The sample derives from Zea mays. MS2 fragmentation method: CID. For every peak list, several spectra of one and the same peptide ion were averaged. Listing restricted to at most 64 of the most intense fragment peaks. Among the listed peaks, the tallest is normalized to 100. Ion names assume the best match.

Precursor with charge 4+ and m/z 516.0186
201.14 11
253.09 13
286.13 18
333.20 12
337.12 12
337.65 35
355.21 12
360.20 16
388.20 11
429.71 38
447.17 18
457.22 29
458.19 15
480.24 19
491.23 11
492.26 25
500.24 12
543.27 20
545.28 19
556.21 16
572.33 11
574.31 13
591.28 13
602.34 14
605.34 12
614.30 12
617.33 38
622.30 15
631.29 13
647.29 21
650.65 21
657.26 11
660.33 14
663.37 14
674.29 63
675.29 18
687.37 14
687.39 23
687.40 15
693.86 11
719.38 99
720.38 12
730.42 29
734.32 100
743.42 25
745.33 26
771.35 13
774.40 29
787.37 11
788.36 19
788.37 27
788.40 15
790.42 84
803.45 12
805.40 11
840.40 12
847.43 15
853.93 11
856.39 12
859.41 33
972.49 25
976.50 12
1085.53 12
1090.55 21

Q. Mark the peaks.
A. 355.21 -> y3, 492.26 -> y4, 605.34 -> y5, 719.38 -> y7, 360.20 -> y7^2, 790.42 -> y8, 976.50 -> y9, 1090.55 -> y10, 674.29 -> b6, 337.65 -> b6^2, 787.37 -> b7, 429.71 -> b8^2, 1085.53 -> b10, 543.27 -> b10^2, 853.93 -> b16^2, 480.24 -> y9-NH3^2, 657.26 -> b6-NH3, 840.40 -> b8-H2O, 388.20 -> internal LHH, 447.17 -> internal HGHD, 675.29 -> b6 M+1, 720.38 -> y7 M+1

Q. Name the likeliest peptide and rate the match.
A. LNHGHDIAINWAGGLHHAK
Assignment confidence: 0.99

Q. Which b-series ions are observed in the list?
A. b6, b7, b8, b10 and b16.

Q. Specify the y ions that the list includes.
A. y3, y4, y5, y7, y8, y9 and y10.

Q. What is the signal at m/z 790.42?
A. m/z: 790.42 | Ion: y8 | Description: the last 8 residues (AGGLHHAK), charge 1+